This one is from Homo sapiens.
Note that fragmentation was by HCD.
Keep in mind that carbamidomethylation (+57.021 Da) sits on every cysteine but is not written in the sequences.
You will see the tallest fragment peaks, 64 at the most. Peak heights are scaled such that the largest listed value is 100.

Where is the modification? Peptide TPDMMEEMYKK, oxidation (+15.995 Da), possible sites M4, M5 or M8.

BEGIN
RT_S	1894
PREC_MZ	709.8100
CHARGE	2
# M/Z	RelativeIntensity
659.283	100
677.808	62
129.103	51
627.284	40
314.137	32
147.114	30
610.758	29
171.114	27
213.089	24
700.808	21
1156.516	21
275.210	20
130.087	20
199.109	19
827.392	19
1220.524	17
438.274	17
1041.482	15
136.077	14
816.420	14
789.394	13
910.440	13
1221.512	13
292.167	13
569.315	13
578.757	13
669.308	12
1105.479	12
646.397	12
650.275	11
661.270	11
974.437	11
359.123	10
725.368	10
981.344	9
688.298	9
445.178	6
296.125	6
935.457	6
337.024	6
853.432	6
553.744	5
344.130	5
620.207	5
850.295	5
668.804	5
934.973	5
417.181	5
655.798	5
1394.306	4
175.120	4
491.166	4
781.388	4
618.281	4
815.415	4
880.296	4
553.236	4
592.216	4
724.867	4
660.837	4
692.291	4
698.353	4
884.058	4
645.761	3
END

Supporting ion data: b4+ at 445.178 and y7+ at 974.437. Fit: M5, not M4. The observation of y4+ at 569.315, y6+ at 827.392 and b7+ at 850.295 is consistent with M5 and inconsistent with M8. The answer is M5, corresponding to TPDMM(+15.99)EEMYKK.

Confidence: very strong
Peaks accounted for:
147.114 y1+ +K
275.210 y2+ +K
438.274 y3+ +Y
569.315 y4+ +M
698.353 y5+ +E
827.392 y6+ +E
974.437 y7+ +M(+15.99)
1105.479 y8+ +M
553.236 y8++
610.758 y9++ +D
659.283 y10++ +P
199.109 b2+ +TP
314.137 b3+ +D
445.178 b4+ +M
592.216 b5+ +M(+15.99)
850.295 b7+ +EE
981.344 b8+ +M
129.103 y1-H2O+
130.087 y1-NH3+
910.440 y7-CH4SO+
1041.482 y8-CH4SO+
1156.516 y9-CH4SO+
578.757 y9-CH4SO++
627.284 y10-CH4SO++
650.275 y10-H2O++
296.125 b3-H2O+
171.114 a2+
417.181 a4+
677.808 precursor-CH4SO++
700.808 precursor-H2O++
213.089 int PD
292.167 int YK
344.130 int PDM
491.166 int PDMM(+15.99)
620.207 int PDMM(+15.99)E
136.077 imm. Y